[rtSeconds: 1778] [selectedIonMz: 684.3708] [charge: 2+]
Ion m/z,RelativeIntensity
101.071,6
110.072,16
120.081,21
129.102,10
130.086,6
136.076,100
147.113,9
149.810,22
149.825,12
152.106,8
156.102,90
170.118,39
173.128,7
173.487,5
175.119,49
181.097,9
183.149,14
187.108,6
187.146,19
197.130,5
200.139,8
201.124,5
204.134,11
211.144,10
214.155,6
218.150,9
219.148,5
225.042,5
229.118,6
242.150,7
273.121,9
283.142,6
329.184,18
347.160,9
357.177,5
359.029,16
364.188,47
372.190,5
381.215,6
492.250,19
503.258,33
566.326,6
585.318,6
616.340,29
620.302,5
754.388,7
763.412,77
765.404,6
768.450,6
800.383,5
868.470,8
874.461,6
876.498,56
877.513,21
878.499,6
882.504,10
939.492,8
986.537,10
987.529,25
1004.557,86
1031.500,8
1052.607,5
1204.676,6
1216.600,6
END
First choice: YK[Lactyl]QIFLGGVDR (prob. 0.75)
Matched peaks:
175.119 y1+
503.258 y5+
616.340 y6+
763.412 y7+
876.498 y8+
1004.557 y9+
1204.676 y10+
364.188 b2+
492.250 b3+
273.121 y2-NH3+
372.190 y3-NH3+
986.537 y9-H2O+
987.529 y9-NH3+
347.160 b2-NH3+
214.155 QI-CO internal
242.150 QI internal
329.184 K[Lactyl]Q internal
101.071 imm(Q)
120.081 imm(F)
136.076 imm(Y)

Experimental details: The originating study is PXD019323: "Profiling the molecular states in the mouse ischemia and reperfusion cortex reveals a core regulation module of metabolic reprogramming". This sample is of Mus musculus origin. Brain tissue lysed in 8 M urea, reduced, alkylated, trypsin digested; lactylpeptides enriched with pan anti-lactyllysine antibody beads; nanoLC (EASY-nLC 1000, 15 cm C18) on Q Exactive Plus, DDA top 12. The protease used was trypsin. The peptide ions were fragmented by HCD; the mass spectrometer was Q Exactive Plus.